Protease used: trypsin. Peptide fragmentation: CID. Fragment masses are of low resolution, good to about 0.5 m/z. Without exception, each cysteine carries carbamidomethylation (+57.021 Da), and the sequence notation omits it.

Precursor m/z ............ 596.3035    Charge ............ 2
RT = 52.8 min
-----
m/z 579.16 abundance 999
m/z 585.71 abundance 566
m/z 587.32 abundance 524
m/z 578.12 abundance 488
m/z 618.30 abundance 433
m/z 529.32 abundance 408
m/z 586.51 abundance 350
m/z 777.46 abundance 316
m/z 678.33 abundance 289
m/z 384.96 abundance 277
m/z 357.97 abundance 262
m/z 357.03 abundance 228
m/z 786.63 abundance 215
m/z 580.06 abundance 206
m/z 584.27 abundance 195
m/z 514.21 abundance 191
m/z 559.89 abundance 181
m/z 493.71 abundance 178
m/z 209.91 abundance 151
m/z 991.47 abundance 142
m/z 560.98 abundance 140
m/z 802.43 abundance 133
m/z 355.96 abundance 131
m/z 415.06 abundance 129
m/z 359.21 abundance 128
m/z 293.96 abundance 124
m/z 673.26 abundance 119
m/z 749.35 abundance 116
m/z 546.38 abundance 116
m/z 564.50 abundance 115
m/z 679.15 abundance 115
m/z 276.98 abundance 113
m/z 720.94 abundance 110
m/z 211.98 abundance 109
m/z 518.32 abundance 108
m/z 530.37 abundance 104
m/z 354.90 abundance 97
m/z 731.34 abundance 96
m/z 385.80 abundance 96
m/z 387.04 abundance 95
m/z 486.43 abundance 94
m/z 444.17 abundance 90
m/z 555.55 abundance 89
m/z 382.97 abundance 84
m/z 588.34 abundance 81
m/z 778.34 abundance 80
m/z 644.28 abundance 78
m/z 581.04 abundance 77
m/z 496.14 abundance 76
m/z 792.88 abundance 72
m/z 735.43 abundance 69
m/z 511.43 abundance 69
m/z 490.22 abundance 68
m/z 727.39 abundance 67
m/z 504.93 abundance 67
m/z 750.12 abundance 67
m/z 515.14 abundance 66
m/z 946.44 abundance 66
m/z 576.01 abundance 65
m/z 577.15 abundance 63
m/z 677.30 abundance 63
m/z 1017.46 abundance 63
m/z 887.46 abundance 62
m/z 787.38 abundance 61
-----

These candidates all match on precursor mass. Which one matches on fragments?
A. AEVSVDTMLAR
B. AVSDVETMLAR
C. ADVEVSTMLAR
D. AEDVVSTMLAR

D fits best.

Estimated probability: 99%
Marked peaks: 359.21 (y3) | 490.22 (y4) | 678.33 (y6) | 777.46 (y7) | 991.47 (y9) | 415.06 (b4) | 514.21 (b5) | 946.44 (b9) | 1017.46 (b10) | 587.32 (precursor-H2O^2) | 515.14 (b5 isotope) | 679.15 (y6 isotope) | 778.34 (y7 isotope)